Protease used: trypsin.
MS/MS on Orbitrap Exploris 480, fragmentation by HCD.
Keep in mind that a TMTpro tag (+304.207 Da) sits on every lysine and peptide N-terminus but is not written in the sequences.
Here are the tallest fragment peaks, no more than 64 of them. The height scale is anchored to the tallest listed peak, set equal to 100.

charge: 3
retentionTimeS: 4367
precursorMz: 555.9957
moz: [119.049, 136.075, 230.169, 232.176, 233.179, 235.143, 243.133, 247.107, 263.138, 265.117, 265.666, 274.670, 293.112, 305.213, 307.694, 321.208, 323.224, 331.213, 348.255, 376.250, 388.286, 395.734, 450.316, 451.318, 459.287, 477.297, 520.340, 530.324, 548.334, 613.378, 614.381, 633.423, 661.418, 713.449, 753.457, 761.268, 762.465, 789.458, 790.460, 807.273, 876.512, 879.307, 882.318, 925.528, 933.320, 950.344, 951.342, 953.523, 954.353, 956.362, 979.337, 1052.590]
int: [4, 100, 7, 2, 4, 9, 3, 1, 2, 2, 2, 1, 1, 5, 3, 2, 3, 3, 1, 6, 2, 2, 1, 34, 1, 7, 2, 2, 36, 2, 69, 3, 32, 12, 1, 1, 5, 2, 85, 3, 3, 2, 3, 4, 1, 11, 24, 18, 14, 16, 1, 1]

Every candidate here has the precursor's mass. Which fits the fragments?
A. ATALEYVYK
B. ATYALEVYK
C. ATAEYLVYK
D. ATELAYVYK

A. Looking at matched b and y ions, we get 12 for A, 8 for B, 9 for C and 10 for D.

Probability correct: 99%
Fragment annotation: Y immonium 136.075; int YV-CO 235.143; int LE 243.133; int YV 263.138; int EY-CO 265.117; int EY 293.112; cleaved tag 305.213; y2++ 307.694; a1 348.255; b1 376.250; y1 451.318; b2-H2O 459.287; b2 477.297; a3 520.340; b3-H2O 530.324; b3 548.334; y2 614.381; a4 633.423; b4 661.418; y3 713.449; a5 762.465; b5 790.460; y4 876.512; a6 925.528; b6 953.523; b7 1052.590